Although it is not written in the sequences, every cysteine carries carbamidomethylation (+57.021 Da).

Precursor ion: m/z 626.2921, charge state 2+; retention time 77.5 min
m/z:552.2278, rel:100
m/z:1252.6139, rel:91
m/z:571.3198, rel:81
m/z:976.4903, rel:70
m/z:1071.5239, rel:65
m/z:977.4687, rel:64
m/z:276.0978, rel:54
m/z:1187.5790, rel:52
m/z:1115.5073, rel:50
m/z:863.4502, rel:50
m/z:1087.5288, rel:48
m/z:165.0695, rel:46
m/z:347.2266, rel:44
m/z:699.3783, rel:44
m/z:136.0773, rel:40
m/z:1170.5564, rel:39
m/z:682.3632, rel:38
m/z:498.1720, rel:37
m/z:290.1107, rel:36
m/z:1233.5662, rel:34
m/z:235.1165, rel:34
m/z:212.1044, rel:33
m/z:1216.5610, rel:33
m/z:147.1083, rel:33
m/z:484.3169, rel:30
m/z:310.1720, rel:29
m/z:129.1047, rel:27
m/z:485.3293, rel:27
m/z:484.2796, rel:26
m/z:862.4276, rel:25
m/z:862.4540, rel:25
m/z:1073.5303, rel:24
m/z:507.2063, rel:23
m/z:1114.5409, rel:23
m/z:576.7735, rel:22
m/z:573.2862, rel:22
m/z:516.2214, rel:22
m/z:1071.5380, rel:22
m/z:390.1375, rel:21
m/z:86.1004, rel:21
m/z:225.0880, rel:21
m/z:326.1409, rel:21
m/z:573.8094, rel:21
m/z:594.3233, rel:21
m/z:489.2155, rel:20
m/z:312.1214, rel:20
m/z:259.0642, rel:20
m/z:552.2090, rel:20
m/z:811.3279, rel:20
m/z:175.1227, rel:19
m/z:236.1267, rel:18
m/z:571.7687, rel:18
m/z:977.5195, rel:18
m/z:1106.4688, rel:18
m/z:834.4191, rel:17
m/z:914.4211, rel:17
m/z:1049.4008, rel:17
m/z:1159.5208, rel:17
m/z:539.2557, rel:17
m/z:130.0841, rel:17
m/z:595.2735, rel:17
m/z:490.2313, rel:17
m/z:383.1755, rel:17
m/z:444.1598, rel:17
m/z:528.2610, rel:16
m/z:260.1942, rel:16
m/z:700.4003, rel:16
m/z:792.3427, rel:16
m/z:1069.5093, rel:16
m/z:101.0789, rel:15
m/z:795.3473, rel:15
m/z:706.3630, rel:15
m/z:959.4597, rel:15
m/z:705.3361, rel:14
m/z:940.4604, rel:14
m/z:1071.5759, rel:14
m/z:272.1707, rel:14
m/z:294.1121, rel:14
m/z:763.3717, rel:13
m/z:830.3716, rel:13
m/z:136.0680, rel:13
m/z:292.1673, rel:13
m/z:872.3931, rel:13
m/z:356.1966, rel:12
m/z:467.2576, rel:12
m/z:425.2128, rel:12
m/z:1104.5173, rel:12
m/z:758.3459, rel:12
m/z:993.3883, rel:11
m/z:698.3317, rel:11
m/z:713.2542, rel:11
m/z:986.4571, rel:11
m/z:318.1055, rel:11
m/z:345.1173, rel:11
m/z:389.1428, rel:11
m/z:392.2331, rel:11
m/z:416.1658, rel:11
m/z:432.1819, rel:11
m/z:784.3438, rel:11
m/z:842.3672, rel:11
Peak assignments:
260.19  y(2)
347.23  y(3)
484.28  y(4)
571.32  y(5)
699.38  y(6)
862.45  y(7)
976.49  y(8)
1104.52  y(9)
276.10  b(2)
390.14  b(3)
130.08  y(1)-NH3
467.26  y(4)-NH3
682.36  y(6)-NH3
959.46  y(8)-NH3
1087.53  y(9)-NH3
326.14  b(3)-CH4SO
425.21  int(SHSI)
136.08  immonium Y
Leading candidate: M[+15.9949]QNYQSHSIK [very strong, 99%]
PTMs: oxidation on M1
Formula: C52H82N16O18S
Monoisotopic mass: 1250.5714 Da
Precursor error: -1.4 ppm
Share of listed intensity explained: 24%
Bond coverage: 8 of 9
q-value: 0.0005
Precursor neutral mass: 1250.570 Da

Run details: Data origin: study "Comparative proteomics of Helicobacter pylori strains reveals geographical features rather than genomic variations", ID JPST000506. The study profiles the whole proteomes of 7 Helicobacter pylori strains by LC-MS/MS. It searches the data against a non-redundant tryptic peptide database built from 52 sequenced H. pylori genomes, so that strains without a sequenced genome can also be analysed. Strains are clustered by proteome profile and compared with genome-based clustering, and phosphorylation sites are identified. The digestion used trypsin.